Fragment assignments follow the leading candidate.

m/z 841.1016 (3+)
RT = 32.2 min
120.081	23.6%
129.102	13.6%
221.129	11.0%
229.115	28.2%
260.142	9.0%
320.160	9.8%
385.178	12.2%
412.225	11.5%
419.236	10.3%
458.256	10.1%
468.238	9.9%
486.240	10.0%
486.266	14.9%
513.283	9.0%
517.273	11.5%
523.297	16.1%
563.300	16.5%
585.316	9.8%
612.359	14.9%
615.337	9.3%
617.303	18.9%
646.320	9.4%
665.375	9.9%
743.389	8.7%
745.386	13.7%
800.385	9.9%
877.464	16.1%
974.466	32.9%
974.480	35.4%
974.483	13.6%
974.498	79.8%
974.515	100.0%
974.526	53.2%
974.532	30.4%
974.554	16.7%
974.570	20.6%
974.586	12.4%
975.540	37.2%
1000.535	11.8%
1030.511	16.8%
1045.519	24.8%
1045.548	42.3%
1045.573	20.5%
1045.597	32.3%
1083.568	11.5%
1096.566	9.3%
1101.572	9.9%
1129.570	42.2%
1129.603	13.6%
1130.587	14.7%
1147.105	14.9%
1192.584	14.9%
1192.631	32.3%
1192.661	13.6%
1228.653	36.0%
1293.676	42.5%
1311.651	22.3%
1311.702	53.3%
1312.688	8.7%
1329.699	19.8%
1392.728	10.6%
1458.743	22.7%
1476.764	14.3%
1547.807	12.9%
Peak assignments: 563.30 (y_5) | 877.46 (y_8 +SNI) | 974.52 (y_9 +P) | 1045.55 (y_10 +A) | 1192.63 (y_11 +F) | 1293.68 (y_12 +T) | 1392.73 (y_13 +V) | 1096.57 (y_21++) | 1147.11 (y_22++ +T) | 229.12 (b_2 +VE) | 617.30 (b_6) | 745.39 (b_7 +K) | 1030.51 (b_10 +PGM) | 1129.57 (b_11 +V) | 1228.65 (b_12 +V) | 1329.70 (b_13 +T) | 1476.76 (b_14 +F) | 1547.81 (b_15 +A) | 129.10 (y_1-H2O) | 458.26 (y_4-H2O) | 468.24 (b_5-H2O) | 1311.70 (b_13-H2O) | 1312.69 (b_13-NH3) | 1458.74 (b_14-H2O) | 260.14 (int. MK) | 320.16 (int. TFA) | 120.08 (imm(F))
Top candidate: VETGVMKPGMVVTFAPSNISTEVK [high]
Precursor mass error: -5.5 ppm; Cleavages seen: 12 of 23; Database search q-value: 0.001; Neutral mass: 2520.283 Da; Order taken from the database: V1-E2, G4-M6, P8-M10, S17-I19, S20-K24

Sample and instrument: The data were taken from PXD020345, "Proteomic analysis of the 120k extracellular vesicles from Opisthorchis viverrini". Source species: Opisthorchis viverrini. Sample conditions: material: 120k extracellular vesicles from adult worm excretory/secretory products; medium: RPMI 1640 with 1% glucose; extract: surface peptides (trypsin shaving). Cleavage enzyme: trypsin. Data acquired on TripleTOF 6600.